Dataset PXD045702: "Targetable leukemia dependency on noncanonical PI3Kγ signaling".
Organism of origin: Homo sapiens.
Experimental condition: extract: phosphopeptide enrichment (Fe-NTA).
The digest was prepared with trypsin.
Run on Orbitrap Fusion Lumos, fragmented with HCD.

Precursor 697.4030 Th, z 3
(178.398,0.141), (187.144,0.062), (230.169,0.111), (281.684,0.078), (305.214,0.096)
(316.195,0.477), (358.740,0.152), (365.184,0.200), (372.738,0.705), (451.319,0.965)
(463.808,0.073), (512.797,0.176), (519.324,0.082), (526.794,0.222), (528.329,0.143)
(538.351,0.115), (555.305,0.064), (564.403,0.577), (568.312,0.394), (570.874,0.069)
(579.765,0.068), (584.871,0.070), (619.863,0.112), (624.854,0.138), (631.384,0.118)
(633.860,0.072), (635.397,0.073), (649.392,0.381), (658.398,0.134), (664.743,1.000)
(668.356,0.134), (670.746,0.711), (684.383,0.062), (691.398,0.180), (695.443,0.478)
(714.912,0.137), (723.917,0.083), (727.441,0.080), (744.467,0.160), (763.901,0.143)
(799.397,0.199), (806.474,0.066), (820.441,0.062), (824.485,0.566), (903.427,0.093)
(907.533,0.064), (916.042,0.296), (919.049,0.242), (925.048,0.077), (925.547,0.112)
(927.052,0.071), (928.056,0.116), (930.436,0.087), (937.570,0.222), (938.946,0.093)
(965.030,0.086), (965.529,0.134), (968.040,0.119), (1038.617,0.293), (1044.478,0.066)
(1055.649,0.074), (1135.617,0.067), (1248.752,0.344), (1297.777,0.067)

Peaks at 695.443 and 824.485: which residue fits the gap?
A residue mass of 129.043, that of glutamate (E), matches the observed gap of 129.042.

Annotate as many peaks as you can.
451.319 y1 +K[TMTpro], 564.403 y2 +L, 695.443 y3 +M, 824.485 y4 +E, 937.570 y5 +I, 1038.617 y6 +T, 1248.752 y8 +PI, 281.684 b2++ +[TMTpro]-TR, 365.184 b3++ +S[Phospho], 526.794 b6++ +LPI, 633.860 b8++ +TI, 763.901 b10++ +EM, 820.441 b11++ +L, 806.474 y4-H2O, 631.384 b3-H3PO4, 316.195 b3-H3PO4++, 744.467 b4-H3PO4, 372.738 b4-H3PO4++, 1055.649 b7-H3PO4, 1135.617 b7-H2O, 528.329 b7-H3PO4++, 568.312 b7-H2O++, 584.871 b8-H3PO4++, 624.854 b8-H2O++, 1297.777 b9-H3PO4, 649.392 b9-H3PO4++, 714.912 b10-H3PO4++, 664.743 precursor-H3PO4+++, 691.398 precursor-H2O+++, 305.214 whole tag

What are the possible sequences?
[TMTpro]-TRS[Phospho]LPITIEMLK[TMTpro]
Conf.: high

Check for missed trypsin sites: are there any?
1, after R2.